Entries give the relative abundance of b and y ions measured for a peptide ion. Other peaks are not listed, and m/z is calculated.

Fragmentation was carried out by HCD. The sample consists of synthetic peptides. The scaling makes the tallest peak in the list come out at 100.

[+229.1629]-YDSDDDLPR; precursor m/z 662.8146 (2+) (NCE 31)
175.119 23 y1
272.172 16 y2
385.256 89 y3
393.234 8 b1
500.283 34 y4
508.260 22 b2
595.292 1 b3
615.310 20 y5
710.319 24 b4
817.369 20 y7
825.346 36 b5
932.396 9 y8
940.373 100 b6
1053.457 24 b7

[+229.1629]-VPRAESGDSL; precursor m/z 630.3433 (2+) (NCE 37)
132.102 6 y1
219.134 11 y2
329.239 27 b1
391.740 9 b5^2
435.256 2 b6^2
521.280 100 b8^2
564.796 12 b9^2
931.448 20 y9
1041.553 3 b8

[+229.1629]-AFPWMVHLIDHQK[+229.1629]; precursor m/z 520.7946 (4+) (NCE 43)
301.207 33 b1
321.200 10 y3^2
373.887 2 y7^3
376.276 38 y1
378.714 5 y4^2
435.256 4 y5^2
448.276 100 b2
491.798 8 y6^2
504.334 30 y2
545.328 7 b3
549.791 6 b7^2
560.327 9 y7^2
609.861 3 y8^2
641.393 16 y3
720.389 2 b10^2
731.408 28 b4
756.420 12 y4
862.448 15 b5
869.504 9 y5
961.517 9 b6
982.588 4 y6